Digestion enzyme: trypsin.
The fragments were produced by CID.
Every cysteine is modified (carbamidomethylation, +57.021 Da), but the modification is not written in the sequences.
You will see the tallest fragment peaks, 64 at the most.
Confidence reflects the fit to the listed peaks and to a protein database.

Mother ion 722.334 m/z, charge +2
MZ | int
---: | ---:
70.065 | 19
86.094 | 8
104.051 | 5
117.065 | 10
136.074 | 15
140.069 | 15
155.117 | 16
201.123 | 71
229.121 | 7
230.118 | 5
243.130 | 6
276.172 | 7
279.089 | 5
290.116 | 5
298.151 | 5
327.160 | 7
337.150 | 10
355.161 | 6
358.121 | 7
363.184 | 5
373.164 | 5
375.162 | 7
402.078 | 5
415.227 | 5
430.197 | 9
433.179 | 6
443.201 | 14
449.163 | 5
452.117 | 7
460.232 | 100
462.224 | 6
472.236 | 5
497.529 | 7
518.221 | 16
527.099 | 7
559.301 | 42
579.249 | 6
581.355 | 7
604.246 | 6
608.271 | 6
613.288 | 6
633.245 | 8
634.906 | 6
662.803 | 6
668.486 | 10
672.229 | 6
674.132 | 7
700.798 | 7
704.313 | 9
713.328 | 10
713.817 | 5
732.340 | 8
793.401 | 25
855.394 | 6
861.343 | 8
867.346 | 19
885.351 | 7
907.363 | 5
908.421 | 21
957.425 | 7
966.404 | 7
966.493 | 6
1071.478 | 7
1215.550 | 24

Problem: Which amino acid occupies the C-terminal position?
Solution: R = arginine.

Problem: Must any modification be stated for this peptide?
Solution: No, there is none to report.

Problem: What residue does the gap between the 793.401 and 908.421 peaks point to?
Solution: Observed difference: 115.020. Matching residue: aspartate (D). Residue mass: 115.027.

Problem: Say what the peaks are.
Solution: y(3) +MGR at 363.18, y(4) +P at 460.23, y(5) +V at 559.30, y(7) +AY at 793.40, y(8) +D at 908.42, y(9) +Y at 1071.48, y(11) +GS at 1215.55, y(11)^2 at 608.27, b(2) +EV at 229.12, b(8) at 885.35, y(4)-17 at 443.20, b(4)-18 at 355.16, b(5)-18 at 518.22, b(6)-18 at 633.25, b(8)-18 at 867.35, b(9)-18 at 966.40, a(2) at 201.12, precursor-18^2 at 713.33, precursor-17^2 at 713.82, Imm-P at 70.07, Imm-M at 104.05, Imm-Y at 136.07

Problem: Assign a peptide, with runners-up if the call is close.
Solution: EVGSYDAYVPMGR, 99%

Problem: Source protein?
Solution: Nucleotide pyrophosphatase (HFX_0702, I3R2G5), residues 83 to 95.

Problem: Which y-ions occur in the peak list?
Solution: y3, y4, y5, y7, y8, y9 and y11.

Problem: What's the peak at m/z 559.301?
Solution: That peak, m/z 559.301, is y(5): the last 5 residues (VPMGR), charge 1+.

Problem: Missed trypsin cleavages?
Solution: No, none.